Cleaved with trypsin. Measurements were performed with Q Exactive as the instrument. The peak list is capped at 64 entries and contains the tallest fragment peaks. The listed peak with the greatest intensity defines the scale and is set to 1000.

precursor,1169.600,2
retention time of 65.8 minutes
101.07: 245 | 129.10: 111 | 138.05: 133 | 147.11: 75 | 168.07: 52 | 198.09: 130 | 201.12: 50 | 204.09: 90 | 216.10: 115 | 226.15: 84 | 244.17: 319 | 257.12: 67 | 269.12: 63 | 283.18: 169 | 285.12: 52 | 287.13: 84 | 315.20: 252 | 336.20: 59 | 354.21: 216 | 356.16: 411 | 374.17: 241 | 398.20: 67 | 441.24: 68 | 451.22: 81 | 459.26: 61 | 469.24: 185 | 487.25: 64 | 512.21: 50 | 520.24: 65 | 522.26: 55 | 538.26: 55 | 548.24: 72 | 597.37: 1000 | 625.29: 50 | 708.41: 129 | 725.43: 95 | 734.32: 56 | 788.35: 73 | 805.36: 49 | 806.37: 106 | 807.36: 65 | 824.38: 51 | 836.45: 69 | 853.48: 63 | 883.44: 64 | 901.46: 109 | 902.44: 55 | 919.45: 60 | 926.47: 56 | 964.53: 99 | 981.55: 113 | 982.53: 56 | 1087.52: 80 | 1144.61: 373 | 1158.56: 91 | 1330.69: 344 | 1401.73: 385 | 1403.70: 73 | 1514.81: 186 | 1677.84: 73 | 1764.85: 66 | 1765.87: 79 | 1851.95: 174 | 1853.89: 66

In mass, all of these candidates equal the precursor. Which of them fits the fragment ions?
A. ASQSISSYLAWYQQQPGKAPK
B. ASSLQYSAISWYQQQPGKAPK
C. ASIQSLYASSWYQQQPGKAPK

Answer: A
Ion types: b and y; matched: 17 for A, 12 for B and 12 for C.

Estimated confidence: confident, 99%
Explained peaks: 147.11: y1, 244.17: y2, 315.20: y3, 597.37: y6, 725.43: y7, 853.48: y8, 981.55: y9, 1144.61: y10, 1330.69: y11, 1401.73: y12, 1514.81: y13, 1851.95: y16, 926.47: y16(2+), 287.13: b3, 374.17: b4, 487.25: b5, 824.38: b8, 129.10: y1-H2O, 226.15: y2-H2O, 708.41: y7-NH3, 836.45: y8-NH3, 964.53: y9-NH3, 269.12: b3-H2O, 356.16: b4-H2O, 469.24: b5-H2O, 806.37: b8-H2O, 807.36: b8-NH3, 919.45: b9-H2O, 459.26: a5, 198.09: int SQ-H2O, 201.12: int SI, 216.10: int SQ, 257.12: int QQ, 283.18: int PGK, 354.21: int PGKA, 548.24: int YQQQ, 101.07: imm(Q)